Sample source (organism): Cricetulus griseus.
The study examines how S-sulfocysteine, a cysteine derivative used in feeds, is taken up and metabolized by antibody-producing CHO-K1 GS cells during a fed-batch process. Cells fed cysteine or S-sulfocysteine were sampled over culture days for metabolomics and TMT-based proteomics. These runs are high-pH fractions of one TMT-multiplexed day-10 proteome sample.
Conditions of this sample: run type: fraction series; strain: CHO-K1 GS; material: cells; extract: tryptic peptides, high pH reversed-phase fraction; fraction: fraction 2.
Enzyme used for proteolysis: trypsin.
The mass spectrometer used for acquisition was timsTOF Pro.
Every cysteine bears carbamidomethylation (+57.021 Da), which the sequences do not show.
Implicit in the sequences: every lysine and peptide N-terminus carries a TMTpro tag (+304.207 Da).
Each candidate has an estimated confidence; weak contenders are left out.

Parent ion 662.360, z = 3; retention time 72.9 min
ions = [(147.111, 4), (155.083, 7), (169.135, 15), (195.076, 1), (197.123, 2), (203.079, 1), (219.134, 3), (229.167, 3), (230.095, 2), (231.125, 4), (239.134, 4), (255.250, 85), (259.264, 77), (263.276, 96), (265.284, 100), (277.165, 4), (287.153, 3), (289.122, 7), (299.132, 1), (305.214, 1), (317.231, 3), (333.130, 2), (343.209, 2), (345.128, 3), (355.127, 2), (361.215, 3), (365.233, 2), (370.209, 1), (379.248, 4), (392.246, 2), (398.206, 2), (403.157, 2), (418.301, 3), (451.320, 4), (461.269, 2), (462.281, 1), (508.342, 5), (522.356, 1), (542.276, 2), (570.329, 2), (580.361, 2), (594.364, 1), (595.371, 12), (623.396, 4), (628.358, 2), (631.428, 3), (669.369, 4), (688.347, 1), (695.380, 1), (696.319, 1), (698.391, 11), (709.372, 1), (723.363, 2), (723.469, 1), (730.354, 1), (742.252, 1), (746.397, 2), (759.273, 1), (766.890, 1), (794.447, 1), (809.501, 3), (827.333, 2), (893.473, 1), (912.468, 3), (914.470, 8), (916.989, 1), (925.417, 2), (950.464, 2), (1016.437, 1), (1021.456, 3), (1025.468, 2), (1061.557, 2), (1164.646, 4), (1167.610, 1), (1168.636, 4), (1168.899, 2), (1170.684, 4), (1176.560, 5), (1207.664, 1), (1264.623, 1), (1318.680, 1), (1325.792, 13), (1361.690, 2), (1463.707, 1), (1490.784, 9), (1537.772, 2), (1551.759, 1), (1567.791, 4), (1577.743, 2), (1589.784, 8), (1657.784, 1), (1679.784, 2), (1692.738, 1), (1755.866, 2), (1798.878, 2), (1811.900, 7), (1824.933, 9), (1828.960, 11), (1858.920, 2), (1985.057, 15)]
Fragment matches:
1985.057	p+
1176.560	b7+
451.320	y1+
1567.791	y11+
623.396	y3+
418.301	b1+
809.501	y5+
723.363	b10-H2O++
522.356	y2+
305.214	cleaved tag
1463.707	b10+
ID: LPCRDDDSVTAK
Chance of being right: 0.90
Modifications: only the fixed ones | Monoisotopic mass: 1984.0545 Da | Explained intensity: 7% | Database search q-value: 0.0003